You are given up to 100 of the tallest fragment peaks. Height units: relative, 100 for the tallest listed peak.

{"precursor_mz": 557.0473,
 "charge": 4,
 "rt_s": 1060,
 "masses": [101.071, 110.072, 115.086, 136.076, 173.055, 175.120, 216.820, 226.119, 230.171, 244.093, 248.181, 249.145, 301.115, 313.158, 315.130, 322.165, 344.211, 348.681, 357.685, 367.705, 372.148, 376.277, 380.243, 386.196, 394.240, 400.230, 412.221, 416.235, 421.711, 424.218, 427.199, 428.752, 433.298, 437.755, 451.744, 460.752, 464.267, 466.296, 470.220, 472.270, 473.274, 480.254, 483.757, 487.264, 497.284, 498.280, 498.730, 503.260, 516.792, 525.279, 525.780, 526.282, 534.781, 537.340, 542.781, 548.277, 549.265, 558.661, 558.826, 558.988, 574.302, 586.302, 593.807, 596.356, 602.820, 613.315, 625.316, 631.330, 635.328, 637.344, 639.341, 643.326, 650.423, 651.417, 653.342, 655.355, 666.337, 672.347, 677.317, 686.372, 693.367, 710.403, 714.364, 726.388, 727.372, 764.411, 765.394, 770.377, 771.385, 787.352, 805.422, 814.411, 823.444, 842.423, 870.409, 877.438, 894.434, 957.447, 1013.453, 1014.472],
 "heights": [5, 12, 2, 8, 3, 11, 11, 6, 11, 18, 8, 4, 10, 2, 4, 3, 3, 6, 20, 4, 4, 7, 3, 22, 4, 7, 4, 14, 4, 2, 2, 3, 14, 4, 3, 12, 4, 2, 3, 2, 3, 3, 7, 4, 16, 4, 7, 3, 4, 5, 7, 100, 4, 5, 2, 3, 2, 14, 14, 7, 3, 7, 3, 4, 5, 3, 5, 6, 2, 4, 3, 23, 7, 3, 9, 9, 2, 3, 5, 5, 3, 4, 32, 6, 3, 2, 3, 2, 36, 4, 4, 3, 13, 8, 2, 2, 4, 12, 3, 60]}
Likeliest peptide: [TMT6plex]-HVALHSASN[Deamidated]GTPPAGTPPGAR - 0.98
Molecular formula: C93[13C]4H154N29[15N]O30
Calculated monoisotopic mass: 2224.1552 Da
Error: +2.2 ppm
Matched intensity: 23%
Backbone bonds with an ion: 17 of 20
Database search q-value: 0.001
Protein: Zinc finger and BTB domain containing 20 (Zbtb20, D4A1U1)
Residues: 699-719
Species: Rattus norvegicus
Observed mass: 2224.160 Da
Stretches of unproven order: H1-V2, P18-A20
Matched peaks: [(175.12, "y1"), (400.23, "y4"), (497.28, "y5"), (249.15, "y5^2"), (655.36, "y7"), (726.39, "y8"), (823.44, "y9"), (412.22, "y9^2"), (460.75, "y10^2"), (466.30, "b2"), (537.34, "b3"), (650.42, "b4"), (394.24, "b5^2"), (437.76, "b6^2"), (473.27, "b7^2"), (516.79, "b8^2"), (574.30, "b9^2"), (602.82, "b10^2"), (653.34, "b11^2"), (814.41, "b15^2"), (480.25, "y5-NH3"), (637.34, "y7-H2O"), (805.42, "y9-H2O"), (451.74, "y10-H2O^2"), (428.75, "b6-H2O^2"), (464.27, "b7-H2O^2"), (593.81, "b10-H2O^2"), (693.37, "b12-NH3^2"), (226.12, "internal PAG"), (424.22, "internal PPAGT"), (110.07, "imm. H"), (230.17, "whole tag")]

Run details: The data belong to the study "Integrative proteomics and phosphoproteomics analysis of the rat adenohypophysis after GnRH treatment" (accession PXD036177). Species of origin: Rattus norvegicus. Sample conditions: material: adenohypophysis; multiplexed conditions: negative control and GnRH (gonadorelin) treated. Proteins were subjected to digestion with trypsin. Instrument: Q Exactive HF, HCD.